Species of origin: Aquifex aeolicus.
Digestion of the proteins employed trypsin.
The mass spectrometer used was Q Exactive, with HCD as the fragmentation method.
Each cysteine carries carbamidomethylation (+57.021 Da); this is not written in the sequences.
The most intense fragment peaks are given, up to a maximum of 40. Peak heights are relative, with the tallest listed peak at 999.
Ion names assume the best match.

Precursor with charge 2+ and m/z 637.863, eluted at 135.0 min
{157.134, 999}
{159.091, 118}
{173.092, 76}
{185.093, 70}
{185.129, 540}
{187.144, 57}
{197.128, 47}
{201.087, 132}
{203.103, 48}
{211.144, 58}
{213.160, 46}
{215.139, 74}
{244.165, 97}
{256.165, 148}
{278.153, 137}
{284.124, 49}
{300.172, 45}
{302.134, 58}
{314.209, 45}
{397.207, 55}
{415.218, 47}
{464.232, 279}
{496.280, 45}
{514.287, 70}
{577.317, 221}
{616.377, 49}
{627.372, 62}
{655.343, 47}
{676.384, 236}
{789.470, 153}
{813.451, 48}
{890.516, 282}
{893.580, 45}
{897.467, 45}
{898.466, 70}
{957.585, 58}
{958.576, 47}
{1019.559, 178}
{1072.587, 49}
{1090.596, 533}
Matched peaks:
  278.15 y2 +MK
  464.23 y3 +W
  577.32 y4 +L
  676.38 y5 +V
  789.47 y6 +I
  890.52 y7 +T
  1019.56 y8 +E
  1090.60 y9 +A
  185.13 b2 +AI
  256.17 b3 +A
  1072.59 y9-H2O
  157.13 a2
  173.09 internal AE-CO
  187.14 internal TI-CO
  197.13 internal TI-H2O
  201.09 internal AE
  213.16 internal IV
  215.14 internal TI
  284.12 internal AET-H2O
  300.17 internal LW
  302.13 internal AET
  314.21 internal TIV
  415.22 internal IAET
  159.09 imm W
Proposed peptide: AIAETIVLWMK (confidence 0.99)
Protein: Cytochrome b (petB, O66459)
Location: 174-184
Protein's organism: Aquifex aeolicus
Observed mass: 1273.711 Da
Residues whose order the peaks leave open: A1-I2, M10-K11